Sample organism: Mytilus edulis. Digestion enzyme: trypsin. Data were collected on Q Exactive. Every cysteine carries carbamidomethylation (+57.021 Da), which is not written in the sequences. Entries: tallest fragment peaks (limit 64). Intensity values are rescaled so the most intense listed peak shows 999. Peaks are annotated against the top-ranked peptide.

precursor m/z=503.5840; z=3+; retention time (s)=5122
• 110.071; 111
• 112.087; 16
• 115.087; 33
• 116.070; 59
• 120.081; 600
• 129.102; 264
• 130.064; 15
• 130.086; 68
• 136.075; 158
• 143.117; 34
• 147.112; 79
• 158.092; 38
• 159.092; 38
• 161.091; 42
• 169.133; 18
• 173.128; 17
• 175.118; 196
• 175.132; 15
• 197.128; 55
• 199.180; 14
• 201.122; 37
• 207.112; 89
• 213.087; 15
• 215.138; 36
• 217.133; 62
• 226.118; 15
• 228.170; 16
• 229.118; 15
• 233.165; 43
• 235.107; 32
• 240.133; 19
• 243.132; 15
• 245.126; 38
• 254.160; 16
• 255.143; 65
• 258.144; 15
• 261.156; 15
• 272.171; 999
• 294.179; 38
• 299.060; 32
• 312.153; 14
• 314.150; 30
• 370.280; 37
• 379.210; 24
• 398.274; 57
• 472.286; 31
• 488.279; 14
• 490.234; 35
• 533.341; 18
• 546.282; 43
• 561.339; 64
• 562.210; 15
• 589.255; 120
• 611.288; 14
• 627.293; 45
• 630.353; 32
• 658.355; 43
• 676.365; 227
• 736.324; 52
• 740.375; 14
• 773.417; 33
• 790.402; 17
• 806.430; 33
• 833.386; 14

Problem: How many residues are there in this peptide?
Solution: Number of residues: 13.

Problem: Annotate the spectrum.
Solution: {"175.118": "y1", "272.171": "y2", "589.255": "y5", "736.324": "y6", "228.170": "b2", "398.274": "b4", "561.339": "b5", "676.365": "b6", "773.417": "b7", "158.092": "y1-NH3", "254.160": "y2-H2O", "255.143": "y2-NH3", "658.355": "b6-H2O", "370.280": "a4", "533.341": "a5", "207.112": "int FS-CO", "213.087": "int DP", "217.133": "int PF-CO", "235.107": "int FS", "245.126": "int PF", "562.210": "int PFSDD", "112.087": "Imm-R-NH3", "120.081": "Imm-F", "136.075": "Imm-Y"}

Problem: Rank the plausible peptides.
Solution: KVGIYDPFSDDPR [0.99]